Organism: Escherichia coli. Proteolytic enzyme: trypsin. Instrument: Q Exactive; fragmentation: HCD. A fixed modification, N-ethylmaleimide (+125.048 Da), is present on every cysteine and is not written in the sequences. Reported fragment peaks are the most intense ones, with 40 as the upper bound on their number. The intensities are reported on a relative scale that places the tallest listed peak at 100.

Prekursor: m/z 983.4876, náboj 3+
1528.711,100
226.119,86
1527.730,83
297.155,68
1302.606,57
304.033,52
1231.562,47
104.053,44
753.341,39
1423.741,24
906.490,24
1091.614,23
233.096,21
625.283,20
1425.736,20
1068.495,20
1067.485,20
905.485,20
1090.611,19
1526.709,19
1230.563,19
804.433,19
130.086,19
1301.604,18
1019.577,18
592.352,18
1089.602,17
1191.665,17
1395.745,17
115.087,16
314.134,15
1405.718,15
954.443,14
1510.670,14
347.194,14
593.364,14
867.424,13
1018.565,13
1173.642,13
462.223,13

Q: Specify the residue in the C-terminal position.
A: Lysine, i.e. K.

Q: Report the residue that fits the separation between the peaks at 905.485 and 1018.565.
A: The observed gap, 113.080, agrees with the residue mass of leucine or isoleucine (L/I), 113.084.

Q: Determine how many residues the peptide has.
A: Residues: 27.

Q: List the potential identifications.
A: GAPRPLPDTLATMTPQAYNSIQYDAEK (confidence 0.99)

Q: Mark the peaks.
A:
  104.053 immonium M
  130.086 y1-NH3
  226.119 b3
  297.155 int PQA
  314.134 int PDT
  347.194 y3
  462.223 y4
  592.352 b6
  625.283 y5
  753.341 y6
  804.433 b8
  905.485 b9
  1018.565 b10
  1067.485 y9
  1068.495 y9 M+1
  1089.602 b11
  1090.611 b11 M+1
  1091.614 b11 M+2
  1173.642 b12-NH3
  1230.563 y10
  1301.604 y11
  1405.718 b14-NH3
  1526.709 y13

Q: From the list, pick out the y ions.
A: y3, y4, y5, y6, y9, y10, y11 and y13.